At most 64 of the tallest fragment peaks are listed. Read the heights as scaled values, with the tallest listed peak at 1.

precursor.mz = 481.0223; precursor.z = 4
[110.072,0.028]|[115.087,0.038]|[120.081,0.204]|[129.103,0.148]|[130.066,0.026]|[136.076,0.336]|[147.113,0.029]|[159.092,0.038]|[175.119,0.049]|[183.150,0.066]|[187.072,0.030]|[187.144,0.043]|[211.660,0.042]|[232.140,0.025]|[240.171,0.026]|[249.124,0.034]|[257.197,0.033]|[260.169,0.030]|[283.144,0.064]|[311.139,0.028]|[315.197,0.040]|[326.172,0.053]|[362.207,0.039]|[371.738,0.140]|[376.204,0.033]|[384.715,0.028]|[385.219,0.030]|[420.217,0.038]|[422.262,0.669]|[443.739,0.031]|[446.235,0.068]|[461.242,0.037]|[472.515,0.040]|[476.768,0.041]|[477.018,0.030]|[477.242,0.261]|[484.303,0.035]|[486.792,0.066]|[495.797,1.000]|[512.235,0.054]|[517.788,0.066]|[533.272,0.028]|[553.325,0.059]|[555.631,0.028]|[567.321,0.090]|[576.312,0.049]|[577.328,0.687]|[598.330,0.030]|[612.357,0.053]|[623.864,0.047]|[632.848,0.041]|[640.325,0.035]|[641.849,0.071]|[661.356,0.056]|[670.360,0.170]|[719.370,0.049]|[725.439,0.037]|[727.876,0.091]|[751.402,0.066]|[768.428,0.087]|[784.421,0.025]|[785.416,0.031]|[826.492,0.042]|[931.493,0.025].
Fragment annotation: 175.12 [y1+ +R] | 232.14 [y2+ +G] | 315.20 [y5++ +QIR] | 371.74 [y6++ +L] | 422.26 [y7++ +T] | 495.80 [y8++ +F] | 577.33 [y9++ +Y] | 385.22 [y9+++] | 641.85 [y10++ +E] | 670.36 [y11++ +G] | 727.88 [y12++ +D] | 784.42 [y13++ +L] | 555.63 [y14+++ +P] | 598.33 [y15+++ +K] | 257.20 [b2+ +KK] | 129.10 [b2++] | 768.43 [b7+] | 384.72 [b7++] | 931.49 [b8+ +Y] | 484.30 [y4-NH3+] | 612.36 [y5-NH3+] | 725.44 [y6-NH3+] | 826.49 [y7-NH3+] | 486.79 [y8-H2O++] | 632.85 [y10-H2O++] | 661.36 [y11-H2O++] | 240.17 [b2-NH3+] | 751.40 [b7-NH3+] | 376.20 [b7-NH3++] | 476.77 [parent-NH3++++] | 187.07 [internal GE] | 249.12 [internal FT] | 283.14 [internal YF-CO] | 311.14 [internal YF] | 326.17 [internal PLD] | 362.21 [internal FTL] | 512.24 [internal PLDGE] | 120.08 [imm. F] | 136.08 [imm. Y] | 477.02 [parent-NH3++++ M+1]
Assignment: KKPLDGEYFTLQIRGR
Est. probability: 99%
Elemental formula: C87H141N25O24; Monoisotopic mass: 1920.0581 Da; Share of listed intensity explained: 79%; Protein: Cellular tumor antigen p53 (TP53, P04637); Organism: Homo sapiens

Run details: Material from Homo sapiens was analysed. The proteins had been digested by trypsin. The peptide ions were fragmented by HCD.